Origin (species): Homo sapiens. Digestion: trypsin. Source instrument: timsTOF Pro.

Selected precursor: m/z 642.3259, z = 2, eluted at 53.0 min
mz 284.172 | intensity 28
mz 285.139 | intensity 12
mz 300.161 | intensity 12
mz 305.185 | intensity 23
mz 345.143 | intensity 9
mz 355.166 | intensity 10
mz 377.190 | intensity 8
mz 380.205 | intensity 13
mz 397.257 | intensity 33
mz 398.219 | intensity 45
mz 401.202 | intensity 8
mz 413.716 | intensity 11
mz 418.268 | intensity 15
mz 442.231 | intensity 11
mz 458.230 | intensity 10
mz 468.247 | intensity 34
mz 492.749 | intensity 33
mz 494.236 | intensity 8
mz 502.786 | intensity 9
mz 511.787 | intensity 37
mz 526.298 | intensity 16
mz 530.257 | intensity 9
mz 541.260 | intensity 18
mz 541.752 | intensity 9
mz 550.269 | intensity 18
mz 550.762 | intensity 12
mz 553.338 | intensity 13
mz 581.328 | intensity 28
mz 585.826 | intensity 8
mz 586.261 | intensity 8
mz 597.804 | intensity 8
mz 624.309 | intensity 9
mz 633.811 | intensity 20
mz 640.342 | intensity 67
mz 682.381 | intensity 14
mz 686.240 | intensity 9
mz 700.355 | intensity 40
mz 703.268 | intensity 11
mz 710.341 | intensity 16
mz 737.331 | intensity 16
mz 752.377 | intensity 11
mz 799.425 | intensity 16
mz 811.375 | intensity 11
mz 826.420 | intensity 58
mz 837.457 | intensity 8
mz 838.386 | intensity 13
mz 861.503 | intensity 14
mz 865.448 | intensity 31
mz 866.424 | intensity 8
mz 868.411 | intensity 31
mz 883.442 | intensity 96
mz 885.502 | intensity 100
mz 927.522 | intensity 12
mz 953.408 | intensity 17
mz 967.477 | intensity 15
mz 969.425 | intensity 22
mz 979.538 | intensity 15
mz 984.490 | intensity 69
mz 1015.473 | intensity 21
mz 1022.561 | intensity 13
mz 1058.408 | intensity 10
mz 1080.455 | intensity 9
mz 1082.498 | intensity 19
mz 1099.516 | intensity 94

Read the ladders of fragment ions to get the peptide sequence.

Precursor record: m/z 642.3259 | charge 2+ | neutral mass 1282.637 Da.

For the y series, read from the C-terminus and start from water plus a proton (19.018):
y2 284.172: +265.154 = perhaps H + K (order unknown)
y3 397.257: +113.085 = L/I
y4 526.298: +129.041 = E
y5 640.342: +114.044 = N
y6 826.420: +186.078 = W
y7 883.442: +57.022 = G
y8 984.490: +101.048 = T
y9 1099.516: +115.026 = D
The last y ion falls 184.13 short of MH+, which corresponds to perhaps A + L/I (order unknown)

Starting from a proton (1.007), the b series reads from the N-terminus:
b? 300.161: +299.154 = perhaps L/I + W (order unknown)
b? 401.202: +101.041 = T
b? 458.230: +57.028 = G

Together the steps give (184.13 Da)DTGWNEL(265.154 Da), with each open stretch written as its mass. Any L could be I.

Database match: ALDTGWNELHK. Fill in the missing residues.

184.13 Da is AL, whose residues add up to 184.121.
265.154 Da is HK, whose residues add up to 265.154.
The peptide's calculated mass is 1282.631 Da.

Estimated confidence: 99%
Assigned peaks: y2 = 284.17 | y3 = 397.26 | y4 = 526.30 | y5 = 640.34 | y6 = 826.42 | y6^2+ = 413.72 | y7 = 883.44 | y7^2+ = 442.23 | y8 = 984.49 | y8^2+ = 492.75 | y9 = 1099.52 | y9^2+ = 550.27 | b3 = 300.16 | b4 = 401.20 | b5 = 458.23 | y7-NH3 = 866.42 | y8-NH3 = 967.48 | y9-NH3 = 1082.50 | y9-H2O^2+ = 541.26 | y9-NH3^2+ = 541.75 | y10-H2O^2+ = 597.80 | precursor-NH3^2+ = 633.81 | int NELH = 494.24